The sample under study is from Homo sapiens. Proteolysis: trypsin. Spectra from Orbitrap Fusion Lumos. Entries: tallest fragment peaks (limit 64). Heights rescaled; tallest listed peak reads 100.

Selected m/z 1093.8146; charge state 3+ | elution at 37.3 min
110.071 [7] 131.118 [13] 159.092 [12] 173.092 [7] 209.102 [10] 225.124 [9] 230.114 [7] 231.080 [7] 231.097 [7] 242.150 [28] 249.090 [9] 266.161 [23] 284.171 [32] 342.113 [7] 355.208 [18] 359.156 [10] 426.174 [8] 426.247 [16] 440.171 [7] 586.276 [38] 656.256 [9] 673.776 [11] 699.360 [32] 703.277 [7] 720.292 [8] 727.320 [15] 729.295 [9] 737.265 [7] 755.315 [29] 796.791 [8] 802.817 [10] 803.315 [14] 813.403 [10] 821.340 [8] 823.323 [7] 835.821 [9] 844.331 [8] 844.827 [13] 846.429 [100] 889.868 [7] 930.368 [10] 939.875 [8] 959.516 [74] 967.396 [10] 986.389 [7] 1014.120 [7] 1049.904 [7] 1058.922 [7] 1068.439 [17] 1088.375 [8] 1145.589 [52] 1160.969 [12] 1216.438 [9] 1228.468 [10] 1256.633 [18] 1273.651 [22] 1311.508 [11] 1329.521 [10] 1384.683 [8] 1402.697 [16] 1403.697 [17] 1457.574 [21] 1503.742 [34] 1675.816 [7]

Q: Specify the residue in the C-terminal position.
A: Lysine, symbol K.

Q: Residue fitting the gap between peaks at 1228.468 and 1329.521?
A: With a residue mass of 101.048, threonine (T) matches the gap of 101.053.

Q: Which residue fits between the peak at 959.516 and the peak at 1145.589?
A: Subtraction gives 186.073, which matches the residue mass of tryptophan (W) (186.079).

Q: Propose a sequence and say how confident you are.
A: LQSEC[Carbamidomethyl]HPDTC[Carbamidomethyl]TQM[Oxidation]TATEQWIFLC[Carbamidomethyl]AAHK
Probability: 99%

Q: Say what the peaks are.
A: 110.071 is imm. H, 159.092 is imm. W, 173.092 is internal TA, 209.102 is internal AH, 225.124 is b2-17, 230.114 is internal TQ, 231.080 is internal M[Oxidation]T-18, 231.097 is internal TE, 242.150 is b2, 249.090 is internal M[Oxidation]T, 266.161 is y2-18, 284.171 is y2, 355.208 is y3, 359.156 is internal TEQ, 426.247 is y4, 440.171 is internal C[Carbamidomethyl]AAH, 586.276 is y5, 656.256 is b11-18(2+), 699.360 is y6, 720.292 is b12-18(2+), 727.320 is a6, 729.295 is b12(2+), 755.315 is b6, 802.817 is b13(2+), 803.315 is b13(2+) 13C, 844.331 is b14-18(2+), 844.827 is b14-17(2+), 846.429 is y7, 930.368 is b16-18(2+), 959.516 is y8, 967.396 is b8, 1058.922 is b18-18(2+), 1068.439 is b9, 1145.589 is y9, 1160.969 is b19(2+), 1228.468 is b10, 1256.633 is y10-17, 1273.651 is y10, 1311.508 is b11-18, 1329.521 is b11, 1384.683 is y11-18, 1402.697 is y11, 1403.697 is y11 13C, 1457.574 is b12, 1503.742 is y12, 1675.816 is y14

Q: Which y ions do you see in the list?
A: y2, y3, y4, y5, y6, y7, y8, y9, y10, y11, y12 and y14.